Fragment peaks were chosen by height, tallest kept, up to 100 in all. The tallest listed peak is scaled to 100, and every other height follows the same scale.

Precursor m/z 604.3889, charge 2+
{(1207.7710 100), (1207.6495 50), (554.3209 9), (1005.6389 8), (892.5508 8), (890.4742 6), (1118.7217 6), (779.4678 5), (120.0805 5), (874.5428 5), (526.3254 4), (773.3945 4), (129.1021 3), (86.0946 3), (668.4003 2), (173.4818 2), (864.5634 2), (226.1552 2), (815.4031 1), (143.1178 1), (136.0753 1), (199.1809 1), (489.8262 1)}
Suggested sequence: RLFHPKLIIA
Confidence in the match: 0.95
Mods: none
Molecular formula: C59H98N16O11
Intensity explained: 67%
Backbone bonds with an ion: 5 of 9
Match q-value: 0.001
Protein's organism: Homo sapiens
Neutral mass: 1206.763 Da
Stretches of unproven order: R1-H4, P5-K6
Peaks accounted for: imm L/I 86.0946; imm F 120.0805; a4 526.3254; b4 554.3209; b6 779.4678; a7 864.5634; b7-H2O 874.5428; b7 892.5508; b8 1005.6389; b9 1118.7217; p 1207.7710

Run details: The sample is from Homo sapiens. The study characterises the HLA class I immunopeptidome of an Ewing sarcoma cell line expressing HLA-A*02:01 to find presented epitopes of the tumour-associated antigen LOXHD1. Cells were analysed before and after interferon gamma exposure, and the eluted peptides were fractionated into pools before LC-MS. Experimental condition: run type: fraction series; strain: SK-N-MC expressing HLA-A*02:01; material: cells; health: Ewing sarcoma; treatment: untreated; extract: HLA class I peptides (bb7.2 immunoprecipitation); fraction: 6. The spectra come from peptides that were not subjected to protease digestion. The instrument in this experiment was Orbitrap Fusion.